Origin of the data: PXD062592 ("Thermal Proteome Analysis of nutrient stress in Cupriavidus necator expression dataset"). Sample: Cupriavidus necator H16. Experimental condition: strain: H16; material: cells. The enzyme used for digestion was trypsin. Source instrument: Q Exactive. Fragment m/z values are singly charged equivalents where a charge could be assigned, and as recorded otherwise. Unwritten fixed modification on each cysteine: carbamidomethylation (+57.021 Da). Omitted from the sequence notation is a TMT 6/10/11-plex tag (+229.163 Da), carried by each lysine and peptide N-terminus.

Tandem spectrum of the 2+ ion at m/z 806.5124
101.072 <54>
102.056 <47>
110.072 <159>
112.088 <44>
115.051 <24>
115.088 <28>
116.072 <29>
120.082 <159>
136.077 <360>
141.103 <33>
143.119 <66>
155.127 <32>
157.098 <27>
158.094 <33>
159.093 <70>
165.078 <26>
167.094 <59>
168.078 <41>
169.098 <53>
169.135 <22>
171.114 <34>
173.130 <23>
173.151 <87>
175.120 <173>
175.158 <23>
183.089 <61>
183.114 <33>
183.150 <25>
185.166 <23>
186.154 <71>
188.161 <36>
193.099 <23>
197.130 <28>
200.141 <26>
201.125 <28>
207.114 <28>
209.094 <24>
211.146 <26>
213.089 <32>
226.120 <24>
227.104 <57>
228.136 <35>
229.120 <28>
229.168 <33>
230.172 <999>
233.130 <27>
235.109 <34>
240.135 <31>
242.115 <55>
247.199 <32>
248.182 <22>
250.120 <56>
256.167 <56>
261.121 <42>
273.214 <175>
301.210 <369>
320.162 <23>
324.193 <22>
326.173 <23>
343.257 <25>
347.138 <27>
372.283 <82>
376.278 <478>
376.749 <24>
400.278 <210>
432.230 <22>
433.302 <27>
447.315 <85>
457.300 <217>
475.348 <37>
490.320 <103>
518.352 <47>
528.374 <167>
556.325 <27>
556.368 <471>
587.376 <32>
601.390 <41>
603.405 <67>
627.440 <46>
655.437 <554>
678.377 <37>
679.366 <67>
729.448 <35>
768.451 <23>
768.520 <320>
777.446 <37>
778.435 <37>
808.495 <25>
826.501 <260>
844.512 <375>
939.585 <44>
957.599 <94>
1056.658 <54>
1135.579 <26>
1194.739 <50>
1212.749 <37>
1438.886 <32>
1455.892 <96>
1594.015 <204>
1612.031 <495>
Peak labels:
  376.28 y1
  490.32 y2
  603.41 y3
  844.51 y5
  957.60 y6
  1056.66 y7
  1212.75 y9
  301.21 b1
  400.28 b2
  457.30 b3
  556.37 b4
  655.44 b5
  768.52 b6
  273.21 a1
  372.28 a2
  528.37 a4
  627.44 a5
  1612.03 precursor
  256.17 internal VGV
  101.07 Q immonium
  230.17 intact tag
Top candidate: AVGVVIP[Oxidation]QLNK
Conf.: 0.65
Observed mass: 1611.010 Da